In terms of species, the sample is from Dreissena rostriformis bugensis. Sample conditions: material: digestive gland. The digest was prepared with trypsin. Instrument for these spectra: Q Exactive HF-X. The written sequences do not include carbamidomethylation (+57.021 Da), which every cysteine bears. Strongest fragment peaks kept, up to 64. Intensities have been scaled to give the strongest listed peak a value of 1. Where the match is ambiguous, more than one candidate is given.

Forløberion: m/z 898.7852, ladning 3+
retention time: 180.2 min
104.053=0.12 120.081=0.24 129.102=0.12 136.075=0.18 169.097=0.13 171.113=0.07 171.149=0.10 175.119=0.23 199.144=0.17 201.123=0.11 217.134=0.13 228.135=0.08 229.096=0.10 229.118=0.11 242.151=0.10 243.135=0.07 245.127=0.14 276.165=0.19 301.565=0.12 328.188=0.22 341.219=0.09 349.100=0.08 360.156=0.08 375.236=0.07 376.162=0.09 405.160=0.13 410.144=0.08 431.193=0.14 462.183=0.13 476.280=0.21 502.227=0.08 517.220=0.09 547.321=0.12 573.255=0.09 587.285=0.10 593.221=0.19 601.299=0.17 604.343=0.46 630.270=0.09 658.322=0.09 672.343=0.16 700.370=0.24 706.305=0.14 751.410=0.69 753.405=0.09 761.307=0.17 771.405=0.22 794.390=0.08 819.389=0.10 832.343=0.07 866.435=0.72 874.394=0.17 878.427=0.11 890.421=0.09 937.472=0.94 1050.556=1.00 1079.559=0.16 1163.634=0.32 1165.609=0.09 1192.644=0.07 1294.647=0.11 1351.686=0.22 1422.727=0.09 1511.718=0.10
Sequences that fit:
1. VVEMAGLAPAPFCGMILADFGATVTR (confidence 99%)
Modified residues: only the fixed ones; Matched intensity: 76%; Cleavages seen: 19 of 25; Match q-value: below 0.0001; Neutral mass: 2693.334 Da
Fragment matches:
mz,ion
1050.556,y10
937.472,y9
866.435,y8
751.410,y7
604.343,y6
1163.634,y11
120.081,immonium F
700.370,b7
175.119,y1
1351.686,y13
771.405,b8
328.188,b3
476.280,y4
593.221,internal-PFCGM
276.165,y2
199.144,b2
245.127,internal-PF
431.193,internal-VEMA
706.305,internal-PFCGMI
217.134,internal-PF-CO
462.183,internal-PFCG
169.097,internal-AP
405.160,internal-PFC
104.053,immonium M
547.321,y5
878.427,y16^2
229.118,internal-VE
201.123,internal-TV
1511.718,y14
171.149,a2
242.151,internal-AGL
587.285,b6
630.270,internal-PAPFCG
1165.609,b12-H2O
753.405,b8-H2O
360.156,internal-VEM
349.100,internal-CGM
375.236,y3
171.113,internal-GL